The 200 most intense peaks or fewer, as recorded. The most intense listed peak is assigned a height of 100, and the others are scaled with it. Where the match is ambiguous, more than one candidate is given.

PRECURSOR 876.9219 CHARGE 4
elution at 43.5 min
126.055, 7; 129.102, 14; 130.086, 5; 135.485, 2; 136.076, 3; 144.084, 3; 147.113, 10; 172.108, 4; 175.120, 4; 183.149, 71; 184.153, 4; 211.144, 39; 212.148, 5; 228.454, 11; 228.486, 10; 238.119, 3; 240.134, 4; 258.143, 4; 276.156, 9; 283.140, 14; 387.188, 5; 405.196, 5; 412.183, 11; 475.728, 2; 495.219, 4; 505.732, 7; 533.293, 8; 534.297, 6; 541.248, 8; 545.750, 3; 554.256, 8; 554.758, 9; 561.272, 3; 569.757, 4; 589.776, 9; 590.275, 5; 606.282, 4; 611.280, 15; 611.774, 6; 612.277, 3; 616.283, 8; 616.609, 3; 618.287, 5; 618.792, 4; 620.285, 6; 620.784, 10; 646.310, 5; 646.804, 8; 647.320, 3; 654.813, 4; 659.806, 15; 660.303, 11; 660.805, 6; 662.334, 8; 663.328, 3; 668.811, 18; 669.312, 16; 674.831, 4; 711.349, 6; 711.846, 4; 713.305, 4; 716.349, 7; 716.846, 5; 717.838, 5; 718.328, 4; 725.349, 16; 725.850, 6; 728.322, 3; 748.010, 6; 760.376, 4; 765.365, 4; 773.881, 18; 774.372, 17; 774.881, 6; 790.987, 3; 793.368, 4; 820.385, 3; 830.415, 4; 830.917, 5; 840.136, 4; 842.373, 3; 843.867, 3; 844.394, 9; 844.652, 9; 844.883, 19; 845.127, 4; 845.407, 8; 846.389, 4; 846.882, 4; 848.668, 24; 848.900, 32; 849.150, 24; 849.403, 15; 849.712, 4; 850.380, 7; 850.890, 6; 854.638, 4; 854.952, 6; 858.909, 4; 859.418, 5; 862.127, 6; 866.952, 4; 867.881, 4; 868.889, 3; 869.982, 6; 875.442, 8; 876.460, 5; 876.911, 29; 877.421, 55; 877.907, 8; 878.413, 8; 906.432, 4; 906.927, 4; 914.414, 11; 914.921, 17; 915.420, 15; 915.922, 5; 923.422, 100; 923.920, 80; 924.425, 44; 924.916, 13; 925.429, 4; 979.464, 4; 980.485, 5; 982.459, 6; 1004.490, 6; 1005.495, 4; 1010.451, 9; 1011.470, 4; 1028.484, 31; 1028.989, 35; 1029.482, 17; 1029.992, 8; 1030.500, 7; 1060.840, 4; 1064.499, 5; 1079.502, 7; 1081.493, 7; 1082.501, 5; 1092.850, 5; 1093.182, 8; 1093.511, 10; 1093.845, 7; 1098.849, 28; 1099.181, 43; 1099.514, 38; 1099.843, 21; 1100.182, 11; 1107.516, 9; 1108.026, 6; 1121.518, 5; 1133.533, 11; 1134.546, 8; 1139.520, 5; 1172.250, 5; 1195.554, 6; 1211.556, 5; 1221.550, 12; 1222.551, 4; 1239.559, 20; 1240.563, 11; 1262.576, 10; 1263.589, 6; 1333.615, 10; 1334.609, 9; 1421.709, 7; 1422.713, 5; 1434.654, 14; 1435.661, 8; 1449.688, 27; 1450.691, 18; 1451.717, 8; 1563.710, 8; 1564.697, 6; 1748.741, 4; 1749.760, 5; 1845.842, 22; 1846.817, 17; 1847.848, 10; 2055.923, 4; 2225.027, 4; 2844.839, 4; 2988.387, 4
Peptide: LPPGEREPSQEAGTPLPGQETAEEENVEKEEK
Confidence in the match: 99%
Mods: none
Molecular formula: C147H234N40O59
Monoisotopic mass: 3503.6540 Da
Bonds covered: 18 of 31
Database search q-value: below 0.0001
Stretches of unproven order: L1-P2, P3-A12, P17-G18, E25-V27
Peak annotations: y16²⁺ (923.42); y16²⁺ M+1 (923.92); a2 (183.15); y16²⁺ M+2 (924.43); y30³⁺ M+1 (1099.18); b2 (211.14); y30³⁺ M+2 (1099.51); y18²⁺ M+1 (1028.99); y18²⁺ (1028.48); y30³⁺ (1098.85); b14 (1449.69); y16 (1845.84); y30³⁺ M+3 (1099.84); b15²⁺ (773.88); b14 M+1 (1450.69); y16-NH3²⁺ (914.92); y18²⁺ M+2 (1029.48); b14²⁺ (725.35); y16-NH3²⁺ M+1 (915.42); y12 (1434.65); internal-PGQ (283.14); y1-H2O (129.10); internal-PGQE (412.18); y16-H2O²⁺ (914.41); y9 (1133.53); y11 (1333.62); y10 (1262.58); y1 (147.11); y2 (276.16); y20²⁺ (1107.52); y11 M+1 (1334.61); y13 (1563.71); y12 M+1 (1435.66); y18²⁺ M+3 (1029.99); y9 M+1 (1134.55); y5 (662.33); y4 (533.29); b14-H2O²⁺ (716.35); a14 (1421.71); b14²⁺ M+1 (725.85); y8 (1004.49); y10 M+1 (1263.59); y20²⁺ M+1 (1108.03); b12²⁺ (646.31); a14 M+1 (1422.71); y12²⁺ (717.84); b8-NH3 (859.42); y3 (405.20); b2 M+1 (212.15); y16-NH3²⁺ M+2 (915.92); y3-H2O (387.19); y1-NH3 (130.09); b16²⁺ M+1 (830.92); b14-H2O²⁺ M+1 (716.85); b15-NH3²⁺ (765.37); y8 M+1 (1005.50); b16²⁺ (830.42); y2-H2O (258.14); b13²⁺ (674.83); a2 M+1 (184.15); y14²⁺ (846.39)

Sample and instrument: The sample was obtained from Homo sapiens. Proteolysis was carried out with trypsin. MS/MS on Orbitrap Exploris 480, fragmentation by HCD.